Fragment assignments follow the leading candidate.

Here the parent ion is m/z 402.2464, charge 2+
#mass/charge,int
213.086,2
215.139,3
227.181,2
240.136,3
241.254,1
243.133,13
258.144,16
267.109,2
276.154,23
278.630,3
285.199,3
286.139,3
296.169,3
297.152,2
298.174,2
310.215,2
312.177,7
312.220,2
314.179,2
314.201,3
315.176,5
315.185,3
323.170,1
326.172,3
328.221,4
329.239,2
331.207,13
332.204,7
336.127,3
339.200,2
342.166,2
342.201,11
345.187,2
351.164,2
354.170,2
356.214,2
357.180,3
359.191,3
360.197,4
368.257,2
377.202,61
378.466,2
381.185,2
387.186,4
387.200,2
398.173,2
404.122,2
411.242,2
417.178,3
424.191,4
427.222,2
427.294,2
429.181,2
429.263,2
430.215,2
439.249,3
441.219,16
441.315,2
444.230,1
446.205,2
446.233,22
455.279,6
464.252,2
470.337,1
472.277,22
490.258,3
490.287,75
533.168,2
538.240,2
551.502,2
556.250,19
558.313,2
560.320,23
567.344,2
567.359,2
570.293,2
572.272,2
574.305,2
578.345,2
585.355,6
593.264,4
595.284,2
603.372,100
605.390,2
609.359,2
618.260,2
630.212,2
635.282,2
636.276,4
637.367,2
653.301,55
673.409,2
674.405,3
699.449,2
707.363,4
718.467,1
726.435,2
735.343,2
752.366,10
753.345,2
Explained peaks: 276.154 y2 | 377.202 y3 | 490.287 y4 | 603.372 y5 | 314.201 b3 | 427.294 b4 | 258.144 y2-18 | 359.191 y3-18 | 472.277 y4-18 | 585.355 y5-18 | 215.139 int LT | 310.215 int ILT-18 | 328.221 int ILT
Best match: SLILTEK
Assignment confidence: very likely
Next best: n/a
PTMs: none
Molecular formula: C36H66N8O12
Monoisotopic mass: 802.4800 Da
Matched intensity: 46%
Bond coverage: 4 of 6
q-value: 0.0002
Protein match: 3-hydroxybutyryl-CoA dehydratase (CCNA_02658, A0A0H3CCN9)
Residues: 2-8
Species: Caulobacter vibrioides
Observed mass: 802.478 Da
Residues whose order the peaks leave open: S1-L2, E6-K7
Likely co-fragmented peptide: ILEVVPDEHR (3+, m/z 402.89): 312.177 y2 | 356.214 b3 | 441.219 y3 | 556.250 y4 | 653.301 y5 | 752.366 y6

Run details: Taxon: Caulobacter vibrioides NA1000. Sample conditions: strain: NA1000; medium: PYE. Protease: trypsin. Spectra from timsTOF Pro.